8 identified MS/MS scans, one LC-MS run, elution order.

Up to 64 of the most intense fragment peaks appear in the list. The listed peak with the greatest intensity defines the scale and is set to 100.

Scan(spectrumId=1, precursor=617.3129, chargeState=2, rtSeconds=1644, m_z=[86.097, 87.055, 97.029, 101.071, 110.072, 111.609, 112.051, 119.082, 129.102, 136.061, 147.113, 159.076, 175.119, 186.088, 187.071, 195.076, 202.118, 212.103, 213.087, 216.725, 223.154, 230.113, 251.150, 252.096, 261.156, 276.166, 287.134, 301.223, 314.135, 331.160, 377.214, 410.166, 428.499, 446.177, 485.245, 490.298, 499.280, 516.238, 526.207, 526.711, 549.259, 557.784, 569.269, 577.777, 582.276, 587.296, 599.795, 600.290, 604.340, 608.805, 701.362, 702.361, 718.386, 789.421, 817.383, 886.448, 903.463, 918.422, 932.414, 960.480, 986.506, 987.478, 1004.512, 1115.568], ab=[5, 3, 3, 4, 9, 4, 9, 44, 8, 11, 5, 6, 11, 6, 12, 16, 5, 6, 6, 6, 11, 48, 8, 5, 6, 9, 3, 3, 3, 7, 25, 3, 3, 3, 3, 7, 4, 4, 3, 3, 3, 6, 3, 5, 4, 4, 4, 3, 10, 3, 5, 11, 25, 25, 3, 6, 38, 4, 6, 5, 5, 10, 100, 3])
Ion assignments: y(1) +R (175.12) | y(2) +T (276.17) | y(3) +T (377.21) | y(4) +I (490.30) | y(5) +N (604.34) | y(6) +N (718.39) | y(7) +A (789.42) | y(8) +N (903.46) | y(9) +T (1004.51) | b(2) +TQ (230.11) | b(3) +T (331.16) | b(5) +NA (516.24) | y(6)-NH3 (701.36) | y(9)-H2O (986.51) | y(9)-NH3 (987.48) | y(10)-H2O^2 (557.78) | b(2)-H2O (212.10) | b(2)-NH3 (213.09) | b(3)-NH3 (314.14) | a(2) (202.12) | precursor-NH3^2 (608.81) | internal NA (186.09) | internal TNA (287.13) | immonium L/I (86.10) | immonium N (87.06) | immonium Q (101.07)
Suggested sequence: TQTNANNITTR (confident, 99%)
Theoretical neutral mass: 1232.6109 Da
Backbone bonds with an ion: 9 of 10
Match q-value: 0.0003
Protein's organism: Segatella baroniae

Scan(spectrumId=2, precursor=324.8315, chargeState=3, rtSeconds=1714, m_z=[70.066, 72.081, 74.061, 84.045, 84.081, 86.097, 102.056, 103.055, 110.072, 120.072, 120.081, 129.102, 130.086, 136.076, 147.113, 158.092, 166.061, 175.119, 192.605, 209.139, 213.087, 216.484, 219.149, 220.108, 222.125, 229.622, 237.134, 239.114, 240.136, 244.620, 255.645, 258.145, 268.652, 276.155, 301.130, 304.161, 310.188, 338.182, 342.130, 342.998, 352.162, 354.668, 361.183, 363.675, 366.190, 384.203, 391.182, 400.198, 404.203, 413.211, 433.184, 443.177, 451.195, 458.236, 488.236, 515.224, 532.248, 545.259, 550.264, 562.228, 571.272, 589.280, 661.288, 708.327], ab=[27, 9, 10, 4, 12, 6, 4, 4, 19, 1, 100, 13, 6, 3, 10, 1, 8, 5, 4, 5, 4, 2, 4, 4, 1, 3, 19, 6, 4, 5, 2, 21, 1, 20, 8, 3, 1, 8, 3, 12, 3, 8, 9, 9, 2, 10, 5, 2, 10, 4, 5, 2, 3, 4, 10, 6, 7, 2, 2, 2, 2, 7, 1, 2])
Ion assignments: y(1) +K (147.11) | y(1)^2 (74.06) | y(2) +E (276.16) | y(3) +D (391.18) | y(4) +P (488.24) | y(4)^2 (244.62) | y(5) +T (589.28) | y(6)^2 +H (363.68) | y(7)^2 +V (413.21) | b(3) +FVH (384.20) | b(3)^2 (192.61) | y(1)-H2O (129.10) | y(1)-NH3 (130.09) | y(2)-H2O (258.15) | y(5)-H2O (571.27) | y(6)-H2O (708.33) | y(6)-H2O^2 (354.67) | y(7)-H2O^2 (404.20) | b(3)-H2O (366.19) | a(2) (219.15) | internal VH-CO (209.14) | internal PD (213.09) | internal VH (237.13) | internal HT (239.11) | internal VHT (338.18) | internal PDE (342.13) | internal TPDE (443.18) | internal HTPD (451.20) | immonium P (70.07) | immonium V (72.08) | immonium E-H2O (84.05) | immonium K-NH3 (84.08) | immonium E (102.06) | immonium H (110.07) | immonium F (120.08)
Suggested sequence: FVHTPDEK (confident, 99%)
Theoretical neutral mass: 971.4712 Da
Backbone bonds with an ion: 7 of 7
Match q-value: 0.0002
Protein's organism: Segatella baroniae
Likely also present: YHVDPGER, charge 3, m/z 324.82; its peaks: y(1) (175.12) | b(2) (301.13) | y(2) (304.16) | y(3) (361.18) | b(3) (400.20) | y(4) (458.24) | b(4) (515.22)

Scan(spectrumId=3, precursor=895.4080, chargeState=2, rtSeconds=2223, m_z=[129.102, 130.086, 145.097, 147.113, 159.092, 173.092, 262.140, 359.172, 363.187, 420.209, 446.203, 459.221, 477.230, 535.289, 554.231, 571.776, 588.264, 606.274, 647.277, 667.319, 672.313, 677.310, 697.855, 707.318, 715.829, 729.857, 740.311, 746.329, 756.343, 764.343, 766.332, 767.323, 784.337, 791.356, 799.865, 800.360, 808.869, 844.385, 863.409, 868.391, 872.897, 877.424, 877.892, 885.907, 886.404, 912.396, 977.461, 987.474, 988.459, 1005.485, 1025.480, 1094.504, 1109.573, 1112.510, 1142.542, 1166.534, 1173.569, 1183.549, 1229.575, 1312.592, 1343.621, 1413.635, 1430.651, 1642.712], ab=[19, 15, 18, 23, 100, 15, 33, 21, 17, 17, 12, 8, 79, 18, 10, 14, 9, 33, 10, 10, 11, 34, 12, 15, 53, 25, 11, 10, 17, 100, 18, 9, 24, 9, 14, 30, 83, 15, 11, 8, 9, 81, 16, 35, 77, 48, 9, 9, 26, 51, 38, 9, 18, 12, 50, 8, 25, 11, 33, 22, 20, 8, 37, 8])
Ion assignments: y(1) +K (147.11) | y(2) +D (262.14) | y(3) +T (363.19) | y(4) +G (420.21) | y(5) +G (477.23) | y(6) +E (606.27) | y(7) +A (677.31) | y(8) +S (764.34) | y(9) +I (877.42) | y(10) +Q (1005.49) | y(11) +H (1142.54) | y(11)^2 (571.78) | y(12) +S (1229.58) | y(13) +N (1343.62) | y(13)^2 (672.31) | y(14) +S (1430.65) | y(14)^2 (715.83) | y(15)^2 +W (808.87) | y(16)^2 +A (844.39) | b(2) +TA (173.09) | b(3) +W (359.17) | b(4) +S (446.20) | b(6) +NS (647.28) | b(7) +H (784.34) | b(8) +Q (912.40) | b(9) +I (1025.48) | b(10) +S (1112.51) | b(11) +A (1183.55) | b(12) +E (1312.59) | b(16) (1642.71) | y(1)-H2O (129.10) | y(1)-NH3 (130.09) | y(5)-H2O (459.22) | y(6)-H2O (588.26) | y(8)-H2O (746.33) | y(10)-H2O (987.47) | y(10)-NH3 (988.46) | y(14)-NH3 (1413.64) | y(14)-NH3^2 (707.32) | y(15)-H2O^2 (799.87) | y(15)-NH3^2 (800.36) | b(7)-H2O (766.33) | b(10)-H2O (1094.50) | a(2) (145.10) | a(7) (756.34) | precursor-H2O^2 (885.91) | precursor-NH3^2 (886.40) | immonium W (159.09)
Suggested sequence: TAWSNSHQISAEGGTDK via the M+1 peak (fairly confident, 90%)
Theoretical neutral mass: 1787.8075 Da
Backbone bonds with an ion: 16 of 16

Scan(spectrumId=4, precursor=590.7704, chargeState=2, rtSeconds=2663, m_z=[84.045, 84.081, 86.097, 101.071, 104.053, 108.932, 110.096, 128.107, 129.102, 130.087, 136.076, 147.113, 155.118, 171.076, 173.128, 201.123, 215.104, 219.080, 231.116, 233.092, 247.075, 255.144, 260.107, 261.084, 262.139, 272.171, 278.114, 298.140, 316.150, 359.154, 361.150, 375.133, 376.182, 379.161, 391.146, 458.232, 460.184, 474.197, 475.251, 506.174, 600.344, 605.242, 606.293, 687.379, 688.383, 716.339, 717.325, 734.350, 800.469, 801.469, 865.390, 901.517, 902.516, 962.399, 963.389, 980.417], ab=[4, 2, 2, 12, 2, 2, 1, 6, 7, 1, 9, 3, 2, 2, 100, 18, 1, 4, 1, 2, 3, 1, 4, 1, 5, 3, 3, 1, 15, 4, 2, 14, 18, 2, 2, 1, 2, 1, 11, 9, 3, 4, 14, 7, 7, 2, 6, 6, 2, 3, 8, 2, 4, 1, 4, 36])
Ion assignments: y(1) +K (147.11) | y(2) +D (262.14) | y(3) +N (376.18) | y(4) +V (475.25) | y(5) +M (606.29) | y(6) +Q (734.35) | y(7) +M (865.39) | y(8) +D (980.42) | b(2) +TV (201.12) | b(3) +D (316.15) | y(1)-H2O (129.10) | y(1)-NH3 (130.09) | y(3)-NH3 (359.15) | y(6)-H2O (716.34) | y(6)-NH3 (717.33) | y(8)-H2O (962.40) | y(8)-NH3 (963.39) | b(3)-H2O (298.14) | a(2) (173.13) | internal VD (215.10) | internal DM-CO (219.08) | internal MV (231.12) | internal DM (247.08) | internal MQ (260.11) | internal DMQ (375.13) | internal MQM (391.15) | internal MVND (460.18) | internal DMQM (506.17) | immonium Q-NH3 (84.05) | immonium K-NH3 (84.08) | immonium Q (101.07) | immonium M (104.05)
Suggested sequence: TVDMQMVNDK (confident, 99%)
Theoretical neutral mass: 1179.5264 Da
Backbone bonds with an ion: 8 of 9
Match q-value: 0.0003
Protein's organism: Segatella baroniae

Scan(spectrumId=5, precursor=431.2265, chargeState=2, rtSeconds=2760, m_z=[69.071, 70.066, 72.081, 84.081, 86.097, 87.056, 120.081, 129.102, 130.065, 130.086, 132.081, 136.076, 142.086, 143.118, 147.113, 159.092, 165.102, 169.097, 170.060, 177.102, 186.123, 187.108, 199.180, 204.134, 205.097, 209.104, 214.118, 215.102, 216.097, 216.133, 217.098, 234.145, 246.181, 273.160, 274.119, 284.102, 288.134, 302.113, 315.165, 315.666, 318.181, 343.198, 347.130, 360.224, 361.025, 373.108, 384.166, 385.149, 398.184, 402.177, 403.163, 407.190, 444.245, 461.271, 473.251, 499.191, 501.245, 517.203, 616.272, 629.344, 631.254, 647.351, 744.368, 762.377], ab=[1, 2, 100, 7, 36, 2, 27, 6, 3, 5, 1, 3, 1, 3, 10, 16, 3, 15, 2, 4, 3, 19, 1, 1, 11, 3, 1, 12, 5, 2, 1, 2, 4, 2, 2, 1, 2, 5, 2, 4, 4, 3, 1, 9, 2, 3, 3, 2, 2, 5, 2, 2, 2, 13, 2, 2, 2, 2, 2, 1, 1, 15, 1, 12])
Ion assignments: y(1) +K (147.11) | y(2) +V (246.18) | y(3) +N (360.22) | y(4) +T (461.27) | y(5) +W (647.35) | y(6) +D (762.38) | b(2) +VD (215.10) | b(5) +WTN (616.27) | y(1)-H2O (129.10) | y(1)-NH3 (130.09) | y(3)-NH3 (343.20) | y(4)-NH3 (444.25) | y(5)-H2O (629.34) | y(5)-NH3^2 (315.67) | y(6)-H2O (744.37) | a(2) (187.11) | internal NV-CO (186.12) | internal NV (214.12) | internal TN (216.10) | internal DW-CO (274.12) | internal WT (288.13) | internal DW (302.11) | internal TNV (315.17) | internal WTN-H2O (384.17) | internal DWT-H2O (385.15) | internal WTN (402.18) | internal DWT (403.16) | internal WTNV (501.25) | internal DWTN (517.20) | immonium V (72.08) | immonium K-NH3 (84.08) | immonium N (87.06) | immonium W (159.09)
Suggested sequence: VDWTNVK (confident, 99%)
Theoretical neutral mass: 860.4392 Da
Backbone bonds with an ion: 6 of 6
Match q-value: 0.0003
Protein's organism: Segatella baroniae

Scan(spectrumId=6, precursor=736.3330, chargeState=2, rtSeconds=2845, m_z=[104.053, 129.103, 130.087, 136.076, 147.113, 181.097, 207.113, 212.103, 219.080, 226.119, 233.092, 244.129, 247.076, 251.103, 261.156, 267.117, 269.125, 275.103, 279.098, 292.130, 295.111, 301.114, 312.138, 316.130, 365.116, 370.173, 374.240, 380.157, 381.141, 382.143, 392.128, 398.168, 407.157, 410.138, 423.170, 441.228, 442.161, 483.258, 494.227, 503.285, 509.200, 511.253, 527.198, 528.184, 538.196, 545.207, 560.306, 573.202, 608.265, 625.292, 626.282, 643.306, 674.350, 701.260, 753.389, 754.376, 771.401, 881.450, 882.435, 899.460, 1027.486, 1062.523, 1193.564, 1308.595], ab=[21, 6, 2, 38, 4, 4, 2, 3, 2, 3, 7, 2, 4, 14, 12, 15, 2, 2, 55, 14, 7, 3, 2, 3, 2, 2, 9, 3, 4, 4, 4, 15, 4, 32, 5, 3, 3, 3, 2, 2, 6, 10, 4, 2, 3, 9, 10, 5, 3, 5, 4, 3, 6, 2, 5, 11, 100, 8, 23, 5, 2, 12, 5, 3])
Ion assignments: y(1) +K (147.11) | y(2) +N (261.16) | y(3) +I (374.24) | y(4) +E (503.29) | y(5) +G (560.31) | y(6) +N (674.35) | y(7) +P (771.40) | y(8) +Q (899.46) | y(9) +Y (1062.52) | y(10) +M (1193.56) | y(11) +D (1308.60) | b(2) +YD (279.10) | b(3) +M (410.14) | b(4) +Y (573.20) | b(5) +Q (701.26) | y(1)-H2O (129.10) | y(1)-NH3 (130.09) | y(2)-NH3 (244.13) | y(7)-H2O (753.39) | y(7)-NH3 (754.38) | y(8)-H2O (881.45) | y(8)-NH3 (882.44) | y(8)-H2O^2 (441.23) | b(3)-H2O (392.13) | a(2) (251.10) | a(3) (382.14) | a(4) (545.21) | internal PN (212.10) | internal DM-CO (219.08) | internal QP (226.12) | internal DM (247.08) | internal MY-CO (267.12) | internal PNG (269.13) | internal YQ (292.13) | internal MY (295.11) | internal NGE (301.11) | internal PNGE (398.17) | internal MYQ (423.17) | internal PNGEI (511.25) | internal DMYQ (538.20) | internal PNGEIN (625.29) | immonium M (104.05) | immonium Y (136.08)
Suggested sequence: YDMYQPNGEINK (fairly confident, 90%)
Theoretical neutral mass: 1470.6449 Da
Backbone bonds with an ion: 11 of 11
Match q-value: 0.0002
Protein's organism: Segatella baroniae

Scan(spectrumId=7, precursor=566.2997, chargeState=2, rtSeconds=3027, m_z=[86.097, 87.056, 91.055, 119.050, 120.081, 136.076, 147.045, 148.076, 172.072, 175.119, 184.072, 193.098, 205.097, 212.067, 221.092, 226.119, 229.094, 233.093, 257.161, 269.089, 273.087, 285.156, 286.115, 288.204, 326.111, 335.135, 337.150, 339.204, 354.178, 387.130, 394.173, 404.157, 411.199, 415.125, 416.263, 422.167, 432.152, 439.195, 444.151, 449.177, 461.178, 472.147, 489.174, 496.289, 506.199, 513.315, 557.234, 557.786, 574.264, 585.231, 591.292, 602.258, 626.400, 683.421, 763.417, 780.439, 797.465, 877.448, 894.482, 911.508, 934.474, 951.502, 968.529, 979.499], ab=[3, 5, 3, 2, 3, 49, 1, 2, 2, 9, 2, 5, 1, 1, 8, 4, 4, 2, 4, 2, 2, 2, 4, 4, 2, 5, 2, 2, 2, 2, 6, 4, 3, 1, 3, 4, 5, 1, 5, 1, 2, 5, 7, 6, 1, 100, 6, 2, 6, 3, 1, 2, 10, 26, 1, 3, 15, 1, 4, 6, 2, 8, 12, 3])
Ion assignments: y(1) +R (175.12) | y(2) +L (288.20) | y(3) +Q (416.26) | y(4) +P (513.32) | y(5) +L (626.40) | y(6) +G (683.42) | y(7) +N (797.47) | y(8) +N (911.51) | y(9) +G (968.53) | b(2) +YG (221.09) | b(3) +N (335.14) | b(4) +N (449.18) | b(5) +G (506.20) | y(4)-NH3 (496.29) | y(7)-NH3 (780.44) | y(8)-NH3 (894.48) | y(9)-NH3 (951.50) | b(4)-NH3 (432.15) | b(5)-NH3 (489.17) | b(6)-NH3 (602.26) | a(2) (193.10) | precursor-NH3^2 (557.79) | internal GN (172.07) | internal PQ (226.12) | internal NN (229.09) | internal NGL (285.16) | internal GNN (286.12) | internal LPQ (339.20) | immonium L/I (86.10) | immonium N (87.06) | immonium Y (136.08)
Suggested sequence: YGNNGLPQLR (confident, 99%)
Theoretical neutral mass: 1130.5833 Da
Backbone bonds with an ion: 9 of 9
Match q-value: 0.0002
Protein's organism: Segatella baroniae

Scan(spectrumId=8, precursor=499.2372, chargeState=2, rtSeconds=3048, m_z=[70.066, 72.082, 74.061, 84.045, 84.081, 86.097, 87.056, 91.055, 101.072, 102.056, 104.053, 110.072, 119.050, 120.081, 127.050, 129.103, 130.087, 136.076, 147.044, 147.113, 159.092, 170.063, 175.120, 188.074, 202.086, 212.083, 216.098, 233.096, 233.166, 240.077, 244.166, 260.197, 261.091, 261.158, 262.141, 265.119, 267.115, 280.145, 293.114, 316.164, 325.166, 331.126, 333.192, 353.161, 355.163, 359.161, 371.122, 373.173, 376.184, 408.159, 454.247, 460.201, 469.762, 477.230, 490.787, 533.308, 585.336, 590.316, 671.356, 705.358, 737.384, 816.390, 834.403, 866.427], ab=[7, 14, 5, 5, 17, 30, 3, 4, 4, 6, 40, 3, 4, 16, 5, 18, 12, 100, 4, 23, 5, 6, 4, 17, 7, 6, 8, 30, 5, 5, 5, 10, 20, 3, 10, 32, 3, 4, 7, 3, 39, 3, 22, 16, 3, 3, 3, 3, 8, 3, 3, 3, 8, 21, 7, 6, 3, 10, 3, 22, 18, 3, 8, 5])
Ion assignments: y(1) +K (147.11) | y(2) +D (262.14) | y(3) +N (376.18) | y(4) +T (477.23) | y(5) +L (590.32) | y(6) +F (737.38) | y(7) +E (866.43) | b(2) +ME (261.09) | b(3) +F (408.16) | y(1)-H2O (129.10) | y(1)-NH3 (130.09) | y(3)-NH3 (359.16) | y(4)-NH3 (460.20) | a(2) (233.10) | internal TND (331.13) | immonium T (74.06) | immonium E-H2O (84.05) | immonium K-NH3 (84.08) | immonium L/I (86.10) | immonium N (87.06) | immonium E (102.06) | immonium M (104.05) | immonium F (120.08)
Suggested sequence: MEFLTNDK (confident, 99%)
Theoretical neutral mass: 996.4586 Da
Backbone bonds with an ion: 7 of 7
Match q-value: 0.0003
Protein's organism: Segatella baroniae

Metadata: The analysed material came from Segatella baroniae B14. Prevotella bryantii B14 was grown anaerobically with or without monensin (ethanol vehicle control) and sampled over 72 h for label-free proteomics. The design compares monensin-treated and control cultures across time points, with triplicate cultures. Recorded for this sample: strain: B14; material: cells; medium: M2-B. Peptides were generated by digestion with trypsin. Run on Q Exactive HF, fragmented with HCD.